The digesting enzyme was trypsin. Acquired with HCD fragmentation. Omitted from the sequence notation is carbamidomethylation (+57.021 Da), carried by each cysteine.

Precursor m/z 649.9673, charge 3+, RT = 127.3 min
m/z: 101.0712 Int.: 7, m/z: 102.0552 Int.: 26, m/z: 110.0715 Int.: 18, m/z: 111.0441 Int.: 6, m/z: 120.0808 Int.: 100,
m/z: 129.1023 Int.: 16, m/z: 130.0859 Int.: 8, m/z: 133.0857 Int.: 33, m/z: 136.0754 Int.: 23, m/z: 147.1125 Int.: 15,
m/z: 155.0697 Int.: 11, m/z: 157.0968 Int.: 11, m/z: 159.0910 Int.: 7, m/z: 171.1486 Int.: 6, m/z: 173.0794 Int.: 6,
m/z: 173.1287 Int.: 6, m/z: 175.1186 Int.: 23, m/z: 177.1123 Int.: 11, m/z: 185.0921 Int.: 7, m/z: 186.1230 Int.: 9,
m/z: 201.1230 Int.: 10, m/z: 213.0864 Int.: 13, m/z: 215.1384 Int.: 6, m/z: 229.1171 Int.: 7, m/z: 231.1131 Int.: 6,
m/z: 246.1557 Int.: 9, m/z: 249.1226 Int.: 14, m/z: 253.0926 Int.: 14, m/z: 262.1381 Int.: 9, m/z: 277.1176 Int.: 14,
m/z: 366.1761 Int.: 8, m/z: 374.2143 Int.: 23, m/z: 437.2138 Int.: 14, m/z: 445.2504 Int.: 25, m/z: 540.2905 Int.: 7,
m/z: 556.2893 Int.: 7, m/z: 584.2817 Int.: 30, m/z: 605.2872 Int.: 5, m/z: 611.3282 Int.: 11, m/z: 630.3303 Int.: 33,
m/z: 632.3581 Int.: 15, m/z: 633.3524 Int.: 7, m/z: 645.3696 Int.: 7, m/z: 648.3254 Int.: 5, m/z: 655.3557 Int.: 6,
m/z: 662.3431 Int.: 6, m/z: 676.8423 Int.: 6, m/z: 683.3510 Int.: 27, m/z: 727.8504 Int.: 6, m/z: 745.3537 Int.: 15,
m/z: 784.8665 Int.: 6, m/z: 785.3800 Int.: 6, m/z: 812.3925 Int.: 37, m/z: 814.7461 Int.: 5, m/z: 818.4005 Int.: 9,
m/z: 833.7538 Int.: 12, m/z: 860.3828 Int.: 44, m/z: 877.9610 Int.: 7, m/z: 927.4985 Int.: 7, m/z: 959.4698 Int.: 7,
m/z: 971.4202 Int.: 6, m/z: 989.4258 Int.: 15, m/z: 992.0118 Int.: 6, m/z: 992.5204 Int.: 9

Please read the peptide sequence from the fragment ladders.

For the precursor at m/z 649.9673 in charge state 3+, the neutral mass is 1946.880 Da.

The y ladder begins at 19.018 (water plus a proton) and is read from the C-terminus:
y1 175.1186: +156.1008 = R
y2 246.1557: +71.0371 = A
y 374.2143: +128.0586 = tentatively Q, or A + G, order unknown
y 445.2504: +71.0361 = A
y 630.3303: +185.0799 = tentatively A + N, or G + Q, order unknown
y 745.3537: +115.0234 = D
y 860.3828: +115.0291 = perhaps D
y 989.4258: +129.0430 = E
Gap between the last y ion and the whole peptide (MH+): 958.46 = an unresolved gap

b series read N-terminus first; origin at a proton (1.007):
b2 253.0926: +252.0853 = tentatively D + H, order unknown
b3 366.1761: +113.0835 = L/I
b4 437.2138: +71.0377 = A
b5 584.2817: +147.0679 = F
b6 683.3510: +99.0693 = V
b7 812.3925: +129.0415 = E

b 812.3925 plus y 989.4258 differs from the neutral mass plus two protons by 147.08 = F

Putting the steps together: (252.0853 Da)LAFVEFE(115.0291 Da)D(185.0799 Da)A(128.0586 Da)AR. This is not a full sequence. Read L as L or I.

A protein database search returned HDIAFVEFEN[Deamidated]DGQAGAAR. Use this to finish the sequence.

252.0853 Da is HD, whose residues add up to 252.086.
115.0291 Da is N[Deamidated], whose residues add up to 115.027.
185.0799 Da is GQ, whose residues add up to 185.080.
128.0586 Da is GA, whose residues add up to 128.059.
The whole peptide comes to 1946.876 Da, against 1946.880 measured.

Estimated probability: 0.99
Peak annotations: [(101.07, "Imm-Q"), (102.06, "Imm-E"), (110.07, "Imm-H"), (120.08, "Imm-F"), (175.12, "y1+"), (201.12, "int. DI-CO"), (229.12, "int. DI"), (246.16, "y2+"), (249.12, "int. EF-CO"), (253.09, "b2+"), (277.12, "int. EF"), (366.18, "b3+"), (374.21, "y4+"), (437.21, "b4+"), (445.25, "y5+"), (556.29, "a5+"), (584.28, "b5+"), (630.33, "y7+"), (655.36, "a6+"), (683.35, "b6+"), (745.35, "y8+"), (812.39, "b7+"), (860.38, "y9+"), (971.42, "y10-H2O+"), (989.43, "y10+")]